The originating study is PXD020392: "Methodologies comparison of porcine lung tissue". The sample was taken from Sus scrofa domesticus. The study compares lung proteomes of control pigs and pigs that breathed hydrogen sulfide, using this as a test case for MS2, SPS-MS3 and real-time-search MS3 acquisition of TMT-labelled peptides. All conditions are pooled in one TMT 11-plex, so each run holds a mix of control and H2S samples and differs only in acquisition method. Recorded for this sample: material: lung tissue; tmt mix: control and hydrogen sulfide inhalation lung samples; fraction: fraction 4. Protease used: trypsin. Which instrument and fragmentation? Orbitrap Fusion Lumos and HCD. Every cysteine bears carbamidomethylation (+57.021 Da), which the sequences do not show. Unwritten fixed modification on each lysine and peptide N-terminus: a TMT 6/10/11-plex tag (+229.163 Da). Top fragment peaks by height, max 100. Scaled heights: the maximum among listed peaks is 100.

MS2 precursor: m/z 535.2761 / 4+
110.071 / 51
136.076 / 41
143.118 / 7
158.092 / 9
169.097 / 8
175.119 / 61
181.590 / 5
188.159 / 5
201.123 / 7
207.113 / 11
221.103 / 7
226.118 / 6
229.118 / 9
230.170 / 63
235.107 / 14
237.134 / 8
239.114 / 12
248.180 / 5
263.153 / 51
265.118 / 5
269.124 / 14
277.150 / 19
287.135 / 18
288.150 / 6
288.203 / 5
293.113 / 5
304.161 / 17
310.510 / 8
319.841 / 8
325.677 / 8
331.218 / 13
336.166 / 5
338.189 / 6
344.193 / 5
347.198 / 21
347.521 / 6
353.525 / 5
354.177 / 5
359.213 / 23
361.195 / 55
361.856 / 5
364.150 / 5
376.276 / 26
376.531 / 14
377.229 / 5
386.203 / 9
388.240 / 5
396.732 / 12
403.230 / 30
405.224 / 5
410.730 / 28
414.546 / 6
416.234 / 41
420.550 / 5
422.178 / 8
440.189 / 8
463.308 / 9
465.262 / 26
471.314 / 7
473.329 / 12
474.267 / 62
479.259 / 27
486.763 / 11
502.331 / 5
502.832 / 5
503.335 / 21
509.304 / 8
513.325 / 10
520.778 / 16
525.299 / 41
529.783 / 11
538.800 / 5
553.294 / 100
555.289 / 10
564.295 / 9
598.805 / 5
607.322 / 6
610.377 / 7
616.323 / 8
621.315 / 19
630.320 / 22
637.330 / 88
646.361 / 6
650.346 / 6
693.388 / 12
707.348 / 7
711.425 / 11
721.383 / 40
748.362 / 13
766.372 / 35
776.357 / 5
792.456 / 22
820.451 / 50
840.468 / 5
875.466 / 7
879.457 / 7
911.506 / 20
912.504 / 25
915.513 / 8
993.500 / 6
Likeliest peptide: EGHPAVHTSNLEYAVER, very strong
Modifications: only the fixed ones
Elemental formula: C90[13C]4H145N26[15N]O30
Calculated monoisotopic mass: 2137.0755 Da
Intensity explained: 71%
Bonds covered: 16 of 16
Precursor neutral mass: 2137.075 Da
Order not fixed by the main ion series: none
Matched peaks: y1+ at 175.12, y2+ at 304.16, y3+ at 403.23, y4+ at 474.27, y5+ at 637.33, y6+ at 766.37, y7+ at 879.46, y8+ at 993.50, b1+ at 359.21, b2+ at 416.23, b3+ at 553.29, b3++ at 277.15, b4+ at 650.35, b4++ at 325.68, b5+ at 721.38, b5++ at 361.20, b6+ at 820.45, b6++ at 410.73, b7++ at 479.26, b7+++ at 319.84, b8++ at 529.78, b8+++ at 353.53, b10++ at 630.32, b10+++ at 420.55, y1-NH3+ at 158.09, y2-NH3+ at 287.14, y3-NH3+ at 386.20, y6-H2O+ at 748.36, b8-H2O++ at 520.78, b9-H2O++ at 564.30, b10-H2O++ at 621.32, a1+ at 331.22, a2+ at 388.24, a3+ at 525.30, a5+ at 693.39, a6+ at 792.46, internal-PA at 169.10, internal-VE-CO at 201.12, internal-YA-CO at 207.11, internal-HT-H2O at 221.10, internal-VE at 229.12, internal-YA at 235.11, internal-VH at 237.13, internal-HT at 239.11, internal-EY-CO at 265.12, internal-EY at 293.11, internal-EYA at 364.15, internal-HPAV at 405.22, internal-HTSN at 440.19, Imm-H at 110.07, Imm-Y at 136.08, whole tag at 230.17